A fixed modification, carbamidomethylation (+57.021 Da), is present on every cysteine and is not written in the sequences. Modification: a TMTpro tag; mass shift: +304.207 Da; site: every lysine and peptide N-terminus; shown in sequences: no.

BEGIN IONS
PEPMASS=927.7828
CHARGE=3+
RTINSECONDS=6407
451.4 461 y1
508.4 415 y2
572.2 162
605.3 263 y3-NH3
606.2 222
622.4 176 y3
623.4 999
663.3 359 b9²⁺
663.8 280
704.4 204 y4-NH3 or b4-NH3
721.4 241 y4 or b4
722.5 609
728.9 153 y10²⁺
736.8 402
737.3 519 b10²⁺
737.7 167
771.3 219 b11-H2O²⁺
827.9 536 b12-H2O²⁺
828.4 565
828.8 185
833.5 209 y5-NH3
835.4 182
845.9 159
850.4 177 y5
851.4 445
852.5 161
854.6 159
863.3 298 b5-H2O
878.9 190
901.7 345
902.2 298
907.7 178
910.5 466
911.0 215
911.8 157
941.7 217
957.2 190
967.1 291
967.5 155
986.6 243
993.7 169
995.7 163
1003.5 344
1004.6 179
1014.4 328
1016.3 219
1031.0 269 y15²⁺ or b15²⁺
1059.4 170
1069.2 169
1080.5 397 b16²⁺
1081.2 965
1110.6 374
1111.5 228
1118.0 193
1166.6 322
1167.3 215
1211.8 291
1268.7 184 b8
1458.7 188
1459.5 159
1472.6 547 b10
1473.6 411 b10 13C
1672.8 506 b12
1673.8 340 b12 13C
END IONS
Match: EASECEEEGFSICVEVNGK (high)
Modifications: only the fixed ones | Formula: C104[13C]14H187N25[15N]4O43S2 | Calculated mass: 2780.3130 Da | Precursor mass error: +4.9 ppm | Share of listed intensity explained: 36% | Backbone bonds with an ion: 8 of 18 | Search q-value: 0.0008 | Measured neutral mass: 2780.327 Da | Order not fixed by the main ion series: E1-E8, S11-I12, C13-V14, E15-V16

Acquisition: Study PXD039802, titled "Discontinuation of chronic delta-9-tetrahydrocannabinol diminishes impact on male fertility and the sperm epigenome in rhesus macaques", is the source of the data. The sample comes from Macaca mulatta. The sample: run type: fraction series; material: seminal fluid; mixed conditions: pre-THC, moderate THC, heavy THC and post-discontinuation samples plus pooled reference. Digestion enzyme: trypsin. Instrument of acquisition: Orbitrap Fusion. Low-resolution MS/MS; allow 0.5 m/z on fragment masses.